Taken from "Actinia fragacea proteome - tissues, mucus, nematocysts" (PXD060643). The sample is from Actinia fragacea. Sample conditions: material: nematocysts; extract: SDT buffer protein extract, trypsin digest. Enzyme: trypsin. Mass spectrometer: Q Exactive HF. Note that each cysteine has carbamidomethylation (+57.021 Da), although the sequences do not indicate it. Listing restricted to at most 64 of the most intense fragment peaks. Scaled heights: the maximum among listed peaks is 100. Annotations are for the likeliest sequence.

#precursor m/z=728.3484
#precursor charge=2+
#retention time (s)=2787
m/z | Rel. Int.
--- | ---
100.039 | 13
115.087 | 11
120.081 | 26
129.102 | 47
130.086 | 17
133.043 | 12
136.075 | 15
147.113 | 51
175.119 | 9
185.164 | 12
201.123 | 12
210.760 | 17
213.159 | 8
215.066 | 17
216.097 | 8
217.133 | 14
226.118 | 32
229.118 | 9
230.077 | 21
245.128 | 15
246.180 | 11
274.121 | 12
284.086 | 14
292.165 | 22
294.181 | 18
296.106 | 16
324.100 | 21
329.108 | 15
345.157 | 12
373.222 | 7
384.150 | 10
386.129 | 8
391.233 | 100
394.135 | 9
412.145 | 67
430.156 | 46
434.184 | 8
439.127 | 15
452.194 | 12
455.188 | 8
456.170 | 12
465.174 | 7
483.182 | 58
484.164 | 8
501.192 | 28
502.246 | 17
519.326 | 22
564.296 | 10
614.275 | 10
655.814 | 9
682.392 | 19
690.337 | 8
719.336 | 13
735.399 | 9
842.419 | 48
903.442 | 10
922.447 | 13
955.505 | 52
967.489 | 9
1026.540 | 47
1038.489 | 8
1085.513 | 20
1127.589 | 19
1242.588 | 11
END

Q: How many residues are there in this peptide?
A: The peptide has 12 residues.

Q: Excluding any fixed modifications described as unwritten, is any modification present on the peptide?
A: Yes. Present: acetylation on the N-terminus.

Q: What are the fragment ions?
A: 391.233 = y3+ | 412.145 = b4-H2O+ | 483.182 = b5-H2O+ | 955.505 = y7+ | 147.113 = y1+ | 842.419 = y6+ | 129.102 = y1-H2O+ | 1026.540 = y8+ | 430.156 = b4+ | 501.192 = b5+ | 120.081 = F immonium | 519.326 = y4+ | 292.165 = internal YK | 324.100 = internal CY | 230.077 = internal DN | 1127.589 = y9+ | 682.392 = y5+ | 294.181 = y2+ | 130.086 = y1-NH3+ | 215.066 = b2+ | 296.106 = internal CY-CO | 136.075 = Y immonium | 329.108 = b3+ | 245.128 = internal PF | 217.133 = internal PF-CO | 719.336 = prec-H2O++ | 100.039 = b1+ | 274.121 = internal LC | 345.157 = internal ALC | 133.043 = C(cam) immonium | 452.194 = internal CYK | 564.296 = y9++ | 614.275 = b6+ | 484.164 = b5-NH3+ | 216.097 = internal NT | 373.222 = y3-H2O+

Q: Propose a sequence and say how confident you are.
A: [Acetyl]-GDNTALCYKPFK
Match probability: 0.99

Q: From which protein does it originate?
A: Microtubule-associated proteins 1A/1B light chain 3C-like (LOC116306263, A0A6P8IY99, Actinia tenebrosa), residues 2 to 13.